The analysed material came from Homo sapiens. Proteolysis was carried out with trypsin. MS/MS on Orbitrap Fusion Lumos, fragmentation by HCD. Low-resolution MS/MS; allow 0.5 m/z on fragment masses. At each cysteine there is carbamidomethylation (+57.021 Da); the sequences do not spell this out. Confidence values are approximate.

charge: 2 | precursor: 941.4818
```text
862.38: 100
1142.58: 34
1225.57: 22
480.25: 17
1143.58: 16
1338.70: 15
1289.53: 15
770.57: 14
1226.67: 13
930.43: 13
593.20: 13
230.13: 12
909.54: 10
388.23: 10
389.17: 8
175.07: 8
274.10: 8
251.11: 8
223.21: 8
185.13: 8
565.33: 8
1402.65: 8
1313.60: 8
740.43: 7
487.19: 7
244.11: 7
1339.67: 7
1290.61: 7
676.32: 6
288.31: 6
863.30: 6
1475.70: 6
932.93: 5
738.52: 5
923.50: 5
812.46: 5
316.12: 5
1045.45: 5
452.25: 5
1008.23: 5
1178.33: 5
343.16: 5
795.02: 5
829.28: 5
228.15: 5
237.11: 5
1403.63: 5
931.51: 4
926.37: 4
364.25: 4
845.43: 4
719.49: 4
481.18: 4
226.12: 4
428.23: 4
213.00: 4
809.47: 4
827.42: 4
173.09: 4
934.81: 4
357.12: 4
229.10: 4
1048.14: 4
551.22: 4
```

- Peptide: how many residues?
  Residues: 16.

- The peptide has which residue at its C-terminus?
  R (arginine).

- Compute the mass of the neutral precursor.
  1880.949 Da; that is (m/z − 1.00728) times 2.

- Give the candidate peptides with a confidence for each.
  TQIHIM(+15.99)PDTPEIMLAR (0.99)

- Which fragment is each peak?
  1142.58 is y(10), 480.25 is b(4), 1143.58 is y(10)+i, 1289.53 is y(11), 770.57 is y(13)²⁺, 930.43 is y(8), 593.20 is b(5), 230.13 is b(2), 175.07 is y(1), 565.33 is a(5), 1402.65 is y(12), 740.43 is b(6), 1290.61 is y(11)+i, 812.46 is y(7)-NH3, 1045.45 is y(9), 452.25 is a(4), 343.16 is b(3), 829.28 is y(7), 228.15 is y(2)-H2O, 1403.63 is y(12)+i, 931.51 is y(8)+i, 481.18 is b(4)+i, 213.00 is b(2)-NH3, 809.47 is a(7)

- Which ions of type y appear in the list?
  y1, y7, y8, y9, y10, y11, y12 and y13.

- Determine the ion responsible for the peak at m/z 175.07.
  m/z 175.07 is identified as y(1), representing the last residue (R), charge 1+.

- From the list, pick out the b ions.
  b2, b3, b4, b5 and b6.